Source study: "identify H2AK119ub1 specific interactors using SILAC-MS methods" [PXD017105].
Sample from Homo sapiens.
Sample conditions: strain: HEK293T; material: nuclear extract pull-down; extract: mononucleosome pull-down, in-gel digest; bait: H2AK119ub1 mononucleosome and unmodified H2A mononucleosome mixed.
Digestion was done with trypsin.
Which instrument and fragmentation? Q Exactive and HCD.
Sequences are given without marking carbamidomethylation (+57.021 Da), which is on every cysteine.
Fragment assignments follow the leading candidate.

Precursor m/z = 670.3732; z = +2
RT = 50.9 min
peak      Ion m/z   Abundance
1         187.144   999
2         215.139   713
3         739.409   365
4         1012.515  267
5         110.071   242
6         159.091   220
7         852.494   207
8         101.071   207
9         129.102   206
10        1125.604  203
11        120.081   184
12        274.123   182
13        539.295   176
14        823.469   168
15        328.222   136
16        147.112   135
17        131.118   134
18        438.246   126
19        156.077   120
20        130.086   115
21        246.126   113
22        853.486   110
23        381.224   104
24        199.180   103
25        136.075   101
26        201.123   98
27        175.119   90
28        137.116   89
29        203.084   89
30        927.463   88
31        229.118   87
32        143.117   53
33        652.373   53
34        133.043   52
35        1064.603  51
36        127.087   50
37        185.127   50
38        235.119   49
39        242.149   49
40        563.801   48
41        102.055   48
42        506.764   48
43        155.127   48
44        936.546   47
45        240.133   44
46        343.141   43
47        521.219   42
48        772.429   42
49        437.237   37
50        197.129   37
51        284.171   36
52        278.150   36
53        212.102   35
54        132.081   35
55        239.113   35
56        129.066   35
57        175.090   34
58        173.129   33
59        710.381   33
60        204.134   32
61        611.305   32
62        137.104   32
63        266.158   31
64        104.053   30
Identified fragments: 147.11 [y1 +K], 284.17 [y2 +H], 381.22 [y3 +P], 438.25 [y4 +G], 539.30 [y5 +T], 652.37 [y6 +L], 739.41 [y7 +S], 852.49 [y8 +L], 1012.52 [y9 +C], 506.76 [y9(2+)], 1125.60 [y10 +L], 215.14 [b2 +TL], 328.22 [b3 +L], 129.10 [y1-H2O], 130.09 [y1-NH3], 266.16 [y2-H2O], 197.13 [b2-H2O], 187.14 [a2], 173.13 [int(LS-CO)], 201.12 [int(LS)], 235.12 [int(PH)], 246.13 [int(LC-CO)], 274.12 [int(LC)], 110.07 [imm H], 133.04 [imm C(cam)]
Best match: TLLCLSLTGPHK (0.99)
Mods: only the fixed ones
Error: -0.8 ppm
Explained intensity: 63%
Bond coverage: 10 of 11
Species: Homo sapiens
Observed mass: 1338.732 Da
Order taken from the database: T1-L2